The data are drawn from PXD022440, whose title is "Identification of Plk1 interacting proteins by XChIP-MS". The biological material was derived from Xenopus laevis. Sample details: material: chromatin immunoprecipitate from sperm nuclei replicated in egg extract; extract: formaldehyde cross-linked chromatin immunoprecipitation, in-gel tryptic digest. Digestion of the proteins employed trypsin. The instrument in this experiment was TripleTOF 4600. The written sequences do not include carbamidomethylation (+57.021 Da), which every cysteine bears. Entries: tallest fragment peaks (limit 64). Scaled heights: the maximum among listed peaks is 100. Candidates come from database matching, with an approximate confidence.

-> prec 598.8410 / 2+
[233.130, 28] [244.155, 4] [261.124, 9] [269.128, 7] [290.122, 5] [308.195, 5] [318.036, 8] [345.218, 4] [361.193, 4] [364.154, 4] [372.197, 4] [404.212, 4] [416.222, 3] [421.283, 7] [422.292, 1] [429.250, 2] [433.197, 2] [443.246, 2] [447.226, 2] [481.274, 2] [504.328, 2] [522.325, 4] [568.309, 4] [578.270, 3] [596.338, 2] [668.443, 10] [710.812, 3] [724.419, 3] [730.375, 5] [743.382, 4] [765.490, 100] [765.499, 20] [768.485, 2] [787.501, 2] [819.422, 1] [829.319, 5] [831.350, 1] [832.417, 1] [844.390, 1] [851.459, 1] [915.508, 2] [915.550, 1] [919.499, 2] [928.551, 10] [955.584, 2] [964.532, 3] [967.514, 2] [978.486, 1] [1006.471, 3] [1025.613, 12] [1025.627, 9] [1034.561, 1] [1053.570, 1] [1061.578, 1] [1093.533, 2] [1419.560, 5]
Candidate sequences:
* GNPYPPLITPK 0.99
Modified residues: none
Elemental formula: C57H89N13O15
Error: +6.1 ppm
Matched intensity: 54%
Cleavages seen: 5 of 10
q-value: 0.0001
Source protein: Large ribosomal subunit protein bL17m (mrpl17.S, Q6DKL9)
Order taken from the database: G1-N2, P6-I8, T9-K11
Assigned peaks:
[233.130, 28][internal-PY-CO] [244.155, 4][none] [261.124, 9][internal-PY] [269.128, 7][b3] [290.122, 5][none] [308.195, 5][none] [318.036, 8][none] [345.218, 4][y3] [361.193, 4][none] [364.154, 4][none] [372.197, 4][none] [404.212, 4][none] [416.222, 3][none] [421.283, 7][internal-PPLI] [422.292, 1][none] [429.250, 2][none] [433.197, 2][none] [443.246, 2][none] [447.226, 2][none] [481.274, 2][none] [504.328, 2][none] [522.325, 4][none] [568.309, 4][none] [578.270, 3][none] [596.338, 2][none] [668.443, 10][y6] [710.812, 3][none] [724.419, 3][none] [730.375, 5][none] [743.382, 4][none] [765.490, 100][y7] [765.499, 20][none] [768.485, 2][none] [787.501, 2][none] [819.422, 1][none] [829.319, 5][none] [831.350, 1][none] [832.417, 1][none] [844.390, 1][none] [851.459, 1][none] [915.508, 2][none] [915.550, 1][none] [919.499, 2][none] [928.551, 10][y8] [955.584, 2][none] [964.532, 3][none] [967.514, 2][none] [978.486, 1][none] [1006.471, 3][none] [1025.613, 12][y9] [1025.627, 9][none] [1034.561, 1][none] [1053.570, 1][none] [1061.578, 1][none] [1093.533, 2][none] [1419.560, 5][none]